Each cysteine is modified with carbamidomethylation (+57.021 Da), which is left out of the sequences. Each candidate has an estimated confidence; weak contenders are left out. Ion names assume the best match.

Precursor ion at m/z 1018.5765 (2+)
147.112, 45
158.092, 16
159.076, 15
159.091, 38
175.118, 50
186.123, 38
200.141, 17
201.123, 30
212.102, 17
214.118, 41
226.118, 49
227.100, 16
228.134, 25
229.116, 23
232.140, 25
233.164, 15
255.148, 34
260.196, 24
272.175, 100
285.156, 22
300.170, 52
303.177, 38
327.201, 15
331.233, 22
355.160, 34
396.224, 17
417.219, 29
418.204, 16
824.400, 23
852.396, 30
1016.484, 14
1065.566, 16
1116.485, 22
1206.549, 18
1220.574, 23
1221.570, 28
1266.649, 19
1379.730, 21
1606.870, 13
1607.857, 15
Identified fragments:
  147.112 y1
  159.091 imm. W
  260.196 y2
  272.175 a2
  285.156 internal NVA
  300.170 b2
  327.201 internal INV
  331.233 y3
  1266.649 b11
  1379.730 b12
  1606.870 b14
Possible identities:
  WILEPADRDAVLINVAIK	fairly high, 90%
Monoisotopic mass: 2035.1466 Da
Precursor error: -4.0 ppm
Share of listed intensity explained: 34%
Backbone bonds with an ion: 7 of 17
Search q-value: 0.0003

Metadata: The protease here was trypsin. Peptide fragmentation: HCD.